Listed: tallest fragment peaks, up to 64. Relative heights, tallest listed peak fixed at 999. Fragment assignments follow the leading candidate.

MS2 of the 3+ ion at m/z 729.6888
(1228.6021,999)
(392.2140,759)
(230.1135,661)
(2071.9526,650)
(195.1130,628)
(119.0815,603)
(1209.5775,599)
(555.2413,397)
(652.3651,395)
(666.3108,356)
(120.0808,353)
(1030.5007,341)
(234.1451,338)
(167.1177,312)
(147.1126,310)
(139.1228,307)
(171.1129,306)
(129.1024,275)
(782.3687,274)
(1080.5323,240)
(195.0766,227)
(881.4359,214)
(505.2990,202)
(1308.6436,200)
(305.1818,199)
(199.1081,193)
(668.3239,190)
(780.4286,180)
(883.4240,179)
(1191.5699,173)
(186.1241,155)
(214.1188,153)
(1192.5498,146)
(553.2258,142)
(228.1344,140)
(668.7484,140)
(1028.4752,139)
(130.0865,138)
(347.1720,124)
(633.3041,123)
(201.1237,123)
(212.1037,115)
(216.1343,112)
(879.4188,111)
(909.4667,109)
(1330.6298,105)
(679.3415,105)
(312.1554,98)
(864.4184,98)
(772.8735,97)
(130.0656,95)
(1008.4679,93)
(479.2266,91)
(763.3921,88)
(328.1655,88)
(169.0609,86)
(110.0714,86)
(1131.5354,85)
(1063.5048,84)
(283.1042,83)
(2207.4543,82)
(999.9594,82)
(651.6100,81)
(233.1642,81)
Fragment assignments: none made
Sequences that fit: no reliable match

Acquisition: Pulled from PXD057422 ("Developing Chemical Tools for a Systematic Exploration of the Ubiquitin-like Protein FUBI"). The material is from Homo sapiens. Conditions of this sample: strain: HEK293T; material: cell lysate pulldown; extract: neutravidin affinity pulldown. Digestion enzyme: trypsin. Acquired on Orbitrap Exploris 480. Where isotope peaks gave a fragment's charge, it was converted to its singly charged m/z.